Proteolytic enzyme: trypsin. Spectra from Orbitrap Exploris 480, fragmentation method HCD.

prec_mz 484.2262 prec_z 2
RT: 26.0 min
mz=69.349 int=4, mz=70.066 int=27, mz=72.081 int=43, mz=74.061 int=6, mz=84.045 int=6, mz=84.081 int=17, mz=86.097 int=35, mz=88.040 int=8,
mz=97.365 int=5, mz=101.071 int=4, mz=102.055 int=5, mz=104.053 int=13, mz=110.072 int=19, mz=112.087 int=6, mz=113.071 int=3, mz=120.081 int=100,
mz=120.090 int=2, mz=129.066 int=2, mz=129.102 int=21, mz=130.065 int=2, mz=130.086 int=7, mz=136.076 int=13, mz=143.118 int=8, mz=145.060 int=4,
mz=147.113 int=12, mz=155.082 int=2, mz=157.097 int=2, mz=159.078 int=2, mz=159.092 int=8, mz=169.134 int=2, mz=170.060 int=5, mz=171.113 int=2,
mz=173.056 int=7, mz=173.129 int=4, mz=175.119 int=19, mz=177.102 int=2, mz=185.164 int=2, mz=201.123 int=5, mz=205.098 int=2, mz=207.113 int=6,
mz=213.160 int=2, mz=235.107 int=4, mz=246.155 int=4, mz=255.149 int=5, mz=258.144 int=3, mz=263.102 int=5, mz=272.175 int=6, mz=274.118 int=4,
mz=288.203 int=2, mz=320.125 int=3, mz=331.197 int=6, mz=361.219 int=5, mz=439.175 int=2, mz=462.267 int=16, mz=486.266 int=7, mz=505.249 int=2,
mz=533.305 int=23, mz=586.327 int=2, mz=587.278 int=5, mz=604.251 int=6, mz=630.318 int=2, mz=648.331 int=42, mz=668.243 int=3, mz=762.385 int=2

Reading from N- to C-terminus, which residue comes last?
Arginine, written R.

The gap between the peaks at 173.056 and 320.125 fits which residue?
Delta = 147.069; match: phenylalanine (F) (residue mass 147.068).

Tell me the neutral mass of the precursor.
By the relation M = (m/z − 1.00728) × 2, M is 966.438 Da.

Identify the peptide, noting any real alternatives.
DGFDATSVR 99%

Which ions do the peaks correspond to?
ion	m/z
imm V	72.081
imm T	74.061
a1	88.040
imm R-NH3	112.087
imm F	120.081
a2	145.060
b2	173.056
y1	175.119
GF-CO internal	177.102
GF internal	205.098
FD-CO internal	235.107
FD internal	263.102
b3	320.125
y3	361.219
y4	462.267
y5	533.305
y6-H2O	630.318
y6	648.331

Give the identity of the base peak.
Peak at m/z 120.081, assigned imm F: the immonium ion of phenylalanine.